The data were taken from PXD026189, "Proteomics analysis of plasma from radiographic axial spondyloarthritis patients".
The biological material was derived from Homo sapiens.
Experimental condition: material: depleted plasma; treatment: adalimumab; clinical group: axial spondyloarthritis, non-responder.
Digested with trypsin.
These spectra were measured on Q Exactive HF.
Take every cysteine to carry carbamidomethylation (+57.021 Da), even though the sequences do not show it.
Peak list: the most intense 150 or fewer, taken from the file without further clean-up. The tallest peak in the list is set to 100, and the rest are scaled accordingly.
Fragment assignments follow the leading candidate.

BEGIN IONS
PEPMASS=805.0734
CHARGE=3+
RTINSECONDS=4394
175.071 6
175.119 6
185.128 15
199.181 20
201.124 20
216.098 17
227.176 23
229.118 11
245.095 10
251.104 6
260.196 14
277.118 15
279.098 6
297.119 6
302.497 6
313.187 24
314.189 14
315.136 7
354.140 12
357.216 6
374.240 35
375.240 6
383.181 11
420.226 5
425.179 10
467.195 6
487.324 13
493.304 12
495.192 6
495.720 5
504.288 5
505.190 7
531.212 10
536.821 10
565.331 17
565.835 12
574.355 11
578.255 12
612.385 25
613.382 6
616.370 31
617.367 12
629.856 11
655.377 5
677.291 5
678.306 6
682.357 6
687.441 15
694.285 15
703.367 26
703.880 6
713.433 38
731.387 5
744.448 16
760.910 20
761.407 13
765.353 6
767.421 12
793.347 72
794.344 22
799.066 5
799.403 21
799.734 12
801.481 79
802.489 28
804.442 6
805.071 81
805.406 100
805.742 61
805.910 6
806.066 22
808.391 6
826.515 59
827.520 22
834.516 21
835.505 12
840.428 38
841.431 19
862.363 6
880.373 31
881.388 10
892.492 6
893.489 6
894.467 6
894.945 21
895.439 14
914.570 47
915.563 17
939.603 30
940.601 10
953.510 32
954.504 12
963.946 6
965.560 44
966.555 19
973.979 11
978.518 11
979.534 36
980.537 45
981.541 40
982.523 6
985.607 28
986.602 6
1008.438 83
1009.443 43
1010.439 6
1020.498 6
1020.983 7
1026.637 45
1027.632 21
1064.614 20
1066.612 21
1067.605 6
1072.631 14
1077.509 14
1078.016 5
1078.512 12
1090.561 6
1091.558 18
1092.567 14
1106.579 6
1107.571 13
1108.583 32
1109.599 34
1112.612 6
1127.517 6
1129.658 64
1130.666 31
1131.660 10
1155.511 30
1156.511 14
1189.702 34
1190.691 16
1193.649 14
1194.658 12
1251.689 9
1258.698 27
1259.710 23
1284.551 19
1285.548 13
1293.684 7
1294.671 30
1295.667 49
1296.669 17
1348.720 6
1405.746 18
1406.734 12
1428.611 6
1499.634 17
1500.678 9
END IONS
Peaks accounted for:
260.196,y(2) +LK
374.240,y(3) +N
487.324,y(4) +L
616.370,y(5) +Q[+0.9840]
744.448,y(6) +K
801.481,y(7) +G
914.570,y(8) +L
985.607,y(9) +A
493.304,y(9)^2
1072.631,y(10) +S
536.821,y(10)^2
1129.658,y(11) +G
565.331,y(11)^2
1258.698,y(12) +E
629.856,y(12)^2
1405.746,y(13) +F
767.421,y(14)^2 +Q
531.212,b(5)
694.285,b(6) +Y
793.347,b(7) +V
880.373,b(8) +S
1008.438,b(9) +Q
1155.511,b(10) +F
578.255,b(10)^2
1284.551,b(11) +E
1428.611,b(13) +GS
1499.634,b(14) +A
963.946,b(18)^2
1020.498,b(19)^2 +L
1077.509,b(20)^2 +N
357.216,y(3)-NH3
1112.612,y(11)-NH3
862.363,b(8)-H2O
495.720,b(9)-H2O^2
175.071,a(2)
765.353,a(7)
1127.517,a(10)
799.066,prec-H2O^3
799.403,prec-NH3^3
805.071,prec^3
185.128,int. AL
216.098,int. SQ
251.104,int. DY-CO
277.118,int. FE
279.098,int. DY
375.240,y(3)+i
565.835,y(11)^2+i
794.344,b(7)+i
799.734,prec-NH3^3+i
802.489,y(7)+i
805.406,prec^3+i
805.742,prec^3+2i
986.602,y(9)+i
1009.443,b(9)+i
1010.439,b(9)+2i
1078.016,b(20)^2+i
1078.512,b(20)^2+2i
1130.666,y(11)+i
1131.660,y(11)+2i
1156.511,b(10)+i
1259.710,y(12)+i
1285.548,b(11)+i
Potential peptides: {"DSGRDYVSQFEGSALGKQ[+0.9840]LNLK": "very strong"}
Calculated mass: 2412.1921 Da
Backbone bonds with an ion: 16 of 21
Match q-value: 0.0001
Observed mass: 2412.198 Da
Residues whose order the peaks leave open: D1-D5, L21-K22